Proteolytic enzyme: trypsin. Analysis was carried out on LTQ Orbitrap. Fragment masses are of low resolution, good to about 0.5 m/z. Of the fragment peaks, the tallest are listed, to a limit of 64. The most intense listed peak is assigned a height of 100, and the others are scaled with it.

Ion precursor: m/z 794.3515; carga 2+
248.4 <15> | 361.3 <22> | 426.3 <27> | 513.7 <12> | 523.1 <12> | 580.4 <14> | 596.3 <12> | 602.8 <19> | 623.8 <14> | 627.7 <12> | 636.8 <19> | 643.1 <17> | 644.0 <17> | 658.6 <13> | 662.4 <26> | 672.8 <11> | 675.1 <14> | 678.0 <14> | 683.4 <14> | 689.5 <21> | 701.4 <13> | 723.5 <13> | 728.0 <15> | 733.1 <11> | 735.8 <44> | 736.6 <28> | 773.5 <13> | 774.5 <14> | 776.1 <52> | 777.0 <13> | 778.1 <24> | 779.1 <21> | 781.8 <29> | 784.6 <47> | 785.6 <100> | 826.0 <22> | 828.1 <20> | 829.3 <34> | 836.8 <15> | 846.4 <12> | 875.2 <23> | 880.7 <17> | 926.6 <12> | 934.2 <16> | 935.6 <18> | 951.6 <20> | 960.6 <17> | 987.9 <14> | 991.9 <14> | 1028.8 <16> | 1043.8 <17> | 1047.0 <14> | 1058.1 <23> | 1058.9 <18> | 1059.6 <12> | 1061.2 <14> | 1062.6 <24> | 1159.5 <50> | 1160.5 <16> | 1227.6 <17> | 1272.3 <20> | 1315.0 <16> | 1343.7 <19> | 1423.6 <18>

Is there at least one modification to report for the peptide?
Yes, the peptide is modified: phosphorylation on S8 and oxidation on M11.

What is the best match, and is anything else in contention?
1. SVELTNDS[Phospho]PGM[Oxidation]LTK, probability 0.99

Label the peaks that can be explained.
prec-H2O(2+) at 785.6, y10 at 1159.5, y7 at 829.3, y6 at 662.4, y3 at 361.3, y11(2+) at 636.8, b13-H3PO4 at 1343.7, b13-H2O at 1423.6, b11 at 1227.6, y9-H3PO4 at 960.6, y10 iso1 at 1160.5, y2 at 248.4, y10(2+) at 580.4, y12(2+) at 701.4, y8-H3PO4 at 846.4

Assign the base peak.
It is prec-H2O(2+) at m/z 785.6: the whole peptide after loss of water.